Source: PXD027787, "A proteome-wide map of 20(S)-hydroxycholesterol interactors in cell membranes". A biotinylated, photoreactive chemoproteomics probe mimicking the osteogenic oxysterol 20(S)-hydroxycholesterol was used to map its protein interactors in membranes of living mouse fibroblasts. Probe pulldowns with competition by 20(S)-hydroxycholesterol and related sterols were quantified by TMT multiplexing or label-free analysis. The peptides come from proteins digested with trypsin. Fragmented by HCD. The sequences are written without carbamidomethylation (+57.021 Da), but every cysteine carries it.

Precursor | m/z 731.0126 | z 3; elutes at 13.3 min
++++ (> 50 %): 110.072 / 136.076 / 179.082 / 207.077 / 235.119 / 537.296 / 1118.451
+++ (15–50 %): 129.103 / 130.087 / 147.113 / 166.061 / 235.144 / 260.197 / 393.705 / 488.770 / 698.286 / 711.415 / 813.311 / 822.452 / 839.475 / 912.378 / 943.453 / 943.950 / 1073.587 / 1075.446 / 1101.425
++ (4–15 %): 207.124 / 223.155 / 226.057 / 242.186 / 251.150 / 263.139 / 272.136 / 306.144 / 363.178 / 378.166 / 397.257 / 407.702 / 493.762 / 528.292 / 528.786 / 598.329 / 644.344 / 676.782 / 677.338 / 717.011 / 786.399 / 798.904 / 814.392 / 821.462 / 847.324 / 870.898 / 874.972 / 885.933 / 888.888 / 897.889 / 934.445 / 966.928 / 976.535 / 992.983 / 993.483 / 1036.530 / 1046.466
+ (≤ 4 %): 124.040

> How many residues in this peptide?
The peptide has 18 residues.

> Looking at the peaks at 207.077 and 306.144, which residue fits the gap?
The peaks are 99.067 apart, matching valine (V) with residue mass 99.068.

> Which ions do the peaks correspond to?
y1 +K 147.113
y2 +L 260.197
y3 +H 397.257
y5 +NS 598.329
y6 +L 711.415
y7 +Q 839.475
y8 +H 976.535
y8(2+) 488.770
y9 +P 1073.587
y9(2+) 537.296
y13(2+) 798.904
y15(2+) +SS 885.933
y16(2+) +D 943.453
y17(2+) +V 992.983
b1 +(carb)-Y 207.077
b2 +V 306.144
b7 847.324
b9 +RD 1118.451
b11(2+) +PH 676.782
b15(2+) 897.889
y1-18 129.103
y1-17 130.087
y2-18 242.186
y7-18 821.462
y7-17 822.452
y9-18(2+) 528.292
y9-17(2+) 528.786
y16-18(2+) 934.445
b9-17 1101.425
b15-18(2+) 888.888
a1 179.082
int. PH-28 207.124
int. HL-28 223.155
int. PH 235.119
int. HL 251.150
int. DR 272.136
int. PHQ 363.178
int. PHQLNS 677.338
immonium H 110.072
immonium Y 136.076
y16(2+)+i 943.950
y17(2+)+i 993.483

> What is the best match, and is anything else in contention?
(carb)-YVDSSHDRDPHQLNSHLK (prob. 0.90)

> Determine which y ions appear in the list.
y1, y2, y3, y5, y6, y7, y8, y9, y13, y15, y16 and y17.

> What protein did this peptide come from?
Caveolin-2 (Cav2, Q9WVC3), residues 33 to 50 (not unique: other genes encoding it, 1).